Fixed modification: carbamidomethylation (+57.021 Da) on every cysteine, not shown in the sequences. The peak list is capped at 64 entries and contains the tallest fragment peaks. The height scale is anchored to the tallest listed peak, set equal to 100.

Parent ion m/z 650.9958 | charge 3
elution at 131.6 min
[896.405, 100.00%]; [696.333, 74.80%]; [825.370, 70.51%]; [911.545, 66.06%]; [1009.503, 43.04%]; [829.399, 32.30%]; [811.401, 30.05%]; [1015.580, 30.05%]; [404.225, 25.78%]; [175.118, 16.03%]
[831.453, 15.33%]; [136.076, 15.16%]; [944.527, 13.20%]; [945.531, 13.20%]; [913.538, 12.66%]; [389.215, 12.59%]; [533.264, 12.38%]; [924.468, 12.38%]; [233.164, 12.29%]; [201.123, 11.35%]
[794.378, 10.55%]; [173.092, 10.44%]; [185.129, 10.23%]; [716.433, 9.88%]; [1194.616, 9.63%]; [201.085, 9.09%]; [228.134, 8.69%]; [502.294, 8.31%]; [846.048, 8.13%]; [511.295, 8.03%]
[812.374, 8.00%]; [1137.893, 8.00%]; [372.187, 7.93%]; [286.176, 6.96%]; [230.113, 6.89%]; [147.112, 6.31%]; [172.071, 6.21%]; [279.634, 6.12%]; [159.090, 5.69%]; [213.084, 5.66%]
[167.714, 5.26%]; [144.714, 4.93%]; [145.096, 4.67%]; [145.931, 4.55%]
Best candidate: NGTDLGSLALLAEYETQR
Estimated probability: 99%
Runners-up: none found
Mods: none; Calculated mass: 1949.9694 Da; Mass error: -2.0 ppm; Cleavages seen: 9 of 17; Organism: Mytilus edulis; Precursor neutral mass: 1949.966 Da
What each peak is:
m/z 136.076: Imm-Y
m/z 172.071: b2
m/z 173.092: int(AE-CO)
m/z 175.118: y1
m/z 185.129: int(LA)
m/z 201.085: int(AE)
m/z 201.123: int(SL)
m/z 230.113: int(TQ)
m/z 404.225: y3
m/z 533.264: y4
m/z 696.333: y5
m/z 811.401: b9-H2O
m/z 812.374: b9-NH3
m/z 825.370: y6
m/z 829.399: b9
m/z 896.405: y7
m/z 924.468: b10-H2O
m/z 1009.503: y8

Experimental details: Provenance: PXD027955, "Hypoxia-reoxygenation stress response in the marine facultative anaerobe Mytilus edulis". Sample species: Mytilus edulis. The sample: material: digestive gland mitochondria; extract: phosphoprotein enrichment; treatment: normoxic control. Proteolysis: trypsin. Tandem mass spectra were obtained on Q Exactive.